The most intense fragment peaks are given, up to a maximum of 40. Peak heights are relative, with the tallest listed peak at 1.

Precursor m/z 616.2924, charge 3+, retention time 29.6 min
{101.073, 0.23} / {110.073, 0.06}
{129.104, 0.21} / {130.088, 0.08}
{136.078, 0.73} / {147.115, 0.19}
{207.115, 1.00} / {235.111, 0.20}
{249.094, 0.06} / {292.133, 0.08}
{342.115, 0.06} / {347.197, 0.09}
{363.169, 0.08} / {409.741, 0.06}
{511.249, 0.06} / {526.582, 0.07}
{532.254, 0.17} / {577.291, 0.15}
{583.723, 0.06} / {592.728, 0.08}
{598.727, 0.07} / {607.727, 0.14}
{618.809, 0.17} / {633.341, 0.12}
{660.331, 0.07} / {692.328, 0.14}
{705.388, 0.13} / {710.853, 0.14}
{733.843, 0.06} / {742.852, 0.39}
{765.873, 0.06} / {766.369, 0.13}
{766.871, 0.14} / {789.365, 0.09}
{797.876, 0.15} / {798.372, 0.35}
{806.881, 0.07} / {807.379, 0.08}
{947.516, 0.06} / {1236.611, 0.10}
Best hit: AYQTM[+15.9949]SSDEIKTEAEK, very high
Theoretical neutral mass: 1845.8302 Da | Precursor mass error: +13.6 ppm | Matched intensity: 79% | Cleavages seen: 10 of 15 | Species: Leuconostoc gelidum | Neutral mass: 1845.855 Da | Residues the ladder does not order: A1-Y2, S6-D8, T12-E13, A14-E15
Peak assignments: 147.12 is y1, 347.20 is y3, 577.29 is y5, 705.39 is y6, 409.74 is y7++, 947.52 is y8, 1236.61 is y11, 618.81 is y11++, 692.33 is y12++, 742.85 is y13++, 806.88 is y14++, 235.11 is b2, 363.17 is b3, 129.10 is y1-H2O, 130.09 is y1-NH3, 660.33 is y12-CH4SO++, 710.85 is y13-CH4SO++, 733.84 is y13-H2O++, 797.88 is y14-H2O++, 798.37 is y14-NH3++, 207.12 is a2, 249.09 is TM[+15.9949] internal, 292.13 is YQ internal, 101.07 is immonium Q, 136.08 is immonium Y, 807.38 is y14++ isotope

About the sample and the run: Recorded for this sample: material: bacterial cells; medium: meat simulation medium; time: exponential growth phase. Peptides were generated by digestion with trypsin. Instrument: Q Exactive HF-X (fragmentation by HCD).